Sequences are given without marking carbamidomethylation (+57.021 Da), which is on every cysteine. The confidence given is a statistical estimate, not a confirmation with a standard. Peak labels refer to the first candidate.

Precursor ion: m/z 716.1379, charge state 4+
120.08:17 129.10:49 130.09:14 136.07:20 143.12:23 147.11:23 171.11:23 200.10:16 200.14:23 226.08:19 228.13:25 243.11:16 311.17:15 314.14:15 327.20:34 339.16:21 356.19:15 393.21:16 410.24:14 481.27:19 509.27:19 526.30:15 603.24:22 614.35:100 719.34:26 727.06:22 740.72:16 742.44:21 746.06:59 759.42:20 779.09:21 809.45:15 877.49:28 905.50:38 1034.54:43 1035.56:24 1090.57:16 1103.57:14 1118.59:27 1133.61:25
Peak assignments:
* 147.11 = y1
* 614.35 = y5
* 742.44 = y6
* 905.50 = y7
* 1034.54 = y8
* 1133.61 = y9
* 759.42 = y13++
* 877.49 = y15++
* 727.06 = y19+++
* 1118.59 = y20++
* 746.06 = y20+++
* 779.09 = y21+++
* 171.11 = b2
* 526.30 = b5
* 129.10 = y1-H2O
* 130.09 = y1-NH3
* 509.27 = b5-NH3
* 143.12 = a2
* 200.10 = int. AQ
* 200.14 = int. NL-CO
* 228.13 = int. NL
* 243.11 = int. QN
* 314.14 = int. AQN
* 327.20 = int. NLV
* 356.19 = int. QNL
* 136.07 = immonium Y
Match: VAQNLVGPDNVHVALSLVEYKPELQK at M+1
Estimated confidence: 65%
Not ruled out: VAQNLVGPDN(+0.98)VHVALSLVEYKPELQK [20%]; something else [15%]
Source protein: Structural maintenance of chromosomes protein 2 (SMC2, O95347)
Neutral mass: 2860.522 Da (M+1 peak)

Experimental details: The sample was taken from Homo sapiens. Proteolytic enzyme: trypsin. Fragmented by HCD.